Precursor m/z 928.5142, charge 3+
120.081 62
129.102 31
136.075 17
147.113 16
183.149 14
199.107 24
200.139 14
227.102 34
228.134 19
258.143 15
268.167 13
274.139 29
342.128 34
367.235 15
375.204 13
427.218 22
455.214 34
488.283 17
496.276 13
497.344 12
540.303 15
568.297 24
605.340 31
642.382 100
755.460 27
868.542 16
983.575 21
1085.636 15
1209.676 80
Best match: KAIALLEQFASMTGIPEDIIPVAVEK
Confidence: 90%
Modified residues: none | Elemental formula: C127H211N29O38S | Precursor mass error: +0.6 ppm | Explained intensity: 81% | Precursor neutral mass: 2782.521 Da | Residues whose order the peaks leave open: K1-A2, I3-L5, L6-A10, S11-I15, P16-E17, P21-E25
Annotation:
  120.081 immonium F
  129.102 y(1)-H2O+
  147.113 y(1)+
  199.107 internal PE-CO
  200.139 b(2)+
  227.102 internal PE
  258.143 y(2)-H2O+
  268.167 internal GIP
  342.128 internal PED
  367.235 b(4)-NH3+
  455.214 internal IPED
  496.276 internal PVAVE
  497.344 b(5)+
  568.297 internal PEDII
  605.340 y(11)++
  642.382 y(6)+
  755.460 y(7)+
  868.542 y(8)+
  983.575 y(9)+
  1085.636 b(10)+
  1209.676 y(11)+

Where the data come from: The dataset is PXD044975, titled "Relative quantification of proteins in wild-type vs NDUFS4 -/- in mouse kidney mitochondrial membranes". Organism(s): Mus musculus. Recorded for this sample: material: kidney mitochondrial membranes; genotype: wild type; health: healthy; time: age 4-5 weeks. The digesting enzyme was trypsin. How were the spectra acquired? On Q Exactive HF, using HCD.